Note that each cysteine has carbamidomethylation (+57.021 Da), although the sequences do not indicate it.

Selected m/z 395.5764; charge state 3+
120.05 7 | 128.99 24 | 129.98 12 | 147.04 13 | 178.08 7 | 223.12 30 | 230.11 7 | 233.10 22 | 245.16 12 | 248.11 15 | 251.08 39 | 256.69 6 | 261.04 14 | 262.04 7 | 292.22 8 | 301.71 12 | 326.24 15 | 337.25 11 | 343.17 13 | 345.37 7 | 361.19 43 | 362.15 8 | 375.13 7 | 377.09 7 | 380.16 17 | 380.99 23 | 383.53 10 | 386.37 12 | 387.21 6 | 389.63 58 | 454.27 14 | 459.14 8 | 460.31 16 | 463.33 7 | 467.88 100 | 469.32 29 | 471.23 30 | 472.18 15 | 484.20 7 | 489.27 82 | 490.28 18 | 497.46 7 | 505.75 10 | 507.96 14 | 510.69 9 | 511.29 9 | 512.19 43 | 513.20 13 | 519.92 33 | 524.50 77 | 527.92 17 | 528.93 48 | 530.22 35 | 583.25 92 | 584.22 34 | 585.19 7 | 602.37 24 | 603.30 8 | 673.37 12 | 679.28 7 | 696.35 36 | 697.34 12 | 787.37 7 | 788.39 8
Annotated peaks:
147.04: y1+ +K
248.11: y2+ +T
361.19: y3+ +I
489.27: y4+ +K
245.16: y4++
602.37: y5+ +I
301.71: y5++
673.37: y6+ +A
337.25: y6++
787.37: y7+ +N
467.88: y8++ +F
524.50: y9++ +I
251.08: b2+ +HI
512.19: b4+ +FN
256.69: b4++
583.25: b5+ +A
292.22: b5++
696.35: b6+ +I
469.32: b8++ +KI
519.92: b9++ +T
230.11: y2-H2O+
343.17: y3-H2O+
471.23: y4-H2O+
233.10: b2-H2O+
380.16: b3-H2O+
679.28: b6-NH3+
460.31: b8-H2O++
223.12: a2+
484.20: a4+
389.63: prec-H2O+++
120.05: F immonium
362.15: y3+ isotope
490.28: y4+ isotope
513.20: b4+ isotope
584.22: b5+ isotope
603.30: y5+ isotope
697.34: b6+ isotope
Peptide: HIFNAIKITK [0.99]
Molecular formula: C56H93N15O13
Theoretical neutral mass: 1183.7077 Da
Mass error: -0.3 ppm
Bond coverage: 9 of 9
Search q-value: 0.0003
Order not shown by the fragments: none

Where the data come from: Sample conditions: run type: standard; material: synthetic tryptic peptide pool. These are CID spectra acquired on Orbitrap Fusion ETD. MS2 resolution: low (0.5 m/z tolerance). Origin: chemical peptide synthesis.